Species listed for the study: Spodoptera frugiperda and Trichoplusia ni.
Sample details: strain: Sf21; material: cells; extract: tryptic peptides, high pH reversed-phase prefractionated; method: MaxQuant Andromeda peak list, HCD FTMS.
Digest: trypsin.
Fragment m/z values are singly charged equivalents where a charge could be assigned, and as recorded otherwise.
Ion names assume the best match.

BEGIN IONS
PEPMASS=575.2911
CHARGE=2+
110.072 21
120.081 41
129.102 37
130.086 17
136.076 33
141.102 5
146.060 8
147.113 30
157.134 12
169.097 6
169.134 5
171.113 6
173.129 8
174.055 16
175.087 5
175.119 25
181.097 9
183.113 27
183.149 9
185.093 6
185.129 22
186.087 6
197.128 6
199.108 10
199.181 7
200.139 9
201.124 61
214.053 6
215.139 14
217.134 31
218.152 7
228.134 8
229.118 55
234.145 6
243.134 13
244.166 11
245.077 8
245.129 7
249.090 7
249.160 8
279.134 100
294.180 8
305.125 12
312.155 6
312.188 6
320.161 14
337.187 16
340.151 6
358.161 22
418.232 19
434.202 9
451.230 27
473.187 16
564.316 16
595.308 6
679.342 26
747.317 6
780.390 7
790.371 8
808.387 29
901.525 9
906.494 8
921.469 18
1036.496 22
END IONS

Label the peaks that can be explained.
201.124 [a2]; 229.118 [b2]; 129.102 [y1-H2O]; 147.113 [y1]; 808.387 [y6]; 451.230 [y3]; 679.342 [y5]; 358.161 [internal DIE]; 1036.496 [y8]; 921.469 [y7]; 130.086 [y1-NH3]; 337.187 [y2]; 564.316 [y4]; 473.187 [internal DIED]; 320.161 [y2-NH3]; 434.202 [y3-NH3]; 790.371 [y6-H2O]; 340.151 [internal DIE-H2O]

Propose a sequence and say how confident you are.
1. IDIEDINW[Trp->Kynurenin]K (90%)